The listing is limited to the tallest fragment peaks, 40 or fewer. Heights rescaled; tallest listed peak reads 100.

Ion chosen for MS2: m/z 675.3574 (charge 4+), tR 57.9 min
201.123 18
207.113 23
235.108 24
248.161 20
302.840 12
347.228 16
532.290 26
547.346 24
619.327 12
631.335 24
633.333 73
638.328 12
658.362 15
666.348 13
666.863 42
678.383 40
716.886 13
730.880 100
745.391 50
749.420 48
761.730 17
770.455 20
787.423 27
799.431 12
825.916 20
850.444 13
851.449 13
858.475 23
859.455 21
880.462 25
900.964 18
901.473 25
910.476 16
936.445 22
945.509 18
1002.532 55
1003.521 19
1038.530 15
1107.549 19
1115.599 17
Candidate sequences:
1) SVQVSRLPHAGEAQLSGTMAMTVVTK | 0.99
Explained intensity: 53%; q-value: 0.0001; Source protein: Phosphofurin acidic cluster sorting protein 1 (Pacs1, Q8K212); Protein positions: 853-878; Protein's organism: Mus musculus; Observed mass: 2697.400 Da; Stretches of unproven order: S1-L7, P8-E12, T22-V23
Identified fragments: 730.880 b14^2; 749.420 y7; 666.863 b13^2; 678.383 y6; 787.423 b15^2; 880.462 y8; 901.473 b18-NH3^2; 631.335 b12^2; 547.346 y5; 859.455 b17^2; 248.161 y2; 770.455 b7; 1107.549 y11-H2O; 900.964 b18-H2O^2; 201.123 internal LS; 1115.599 b11-NH3; 347.228 y3; 1038.530 y10; 851.449 b25^3; 850.444 b17-H2O^2
Apparently also in the isolation window: SFLGSISQQNIR, 2+, precursor 675.36. Ions: 235.108 b2; 658.362 y5; 745.391 y6; 858.475 y7; 945.509 y8; 1002.532 y9

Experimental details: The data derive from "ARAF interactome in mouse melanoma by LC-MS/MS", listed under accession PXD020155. The sample under study is from Mus musculus. Sample conditions: strain: NRAS-mutated mouse melanoma cells; material: cultured melanoma cells; medium: HAM F-12 with 10% fetal bovine serum; extract: anti-ARAF immunoprecipitation, on-bead tryptic digest. Proteins were cut into peptides with trypsin. MS/MS on Q Exactive HF-X, fragmentation by HCD.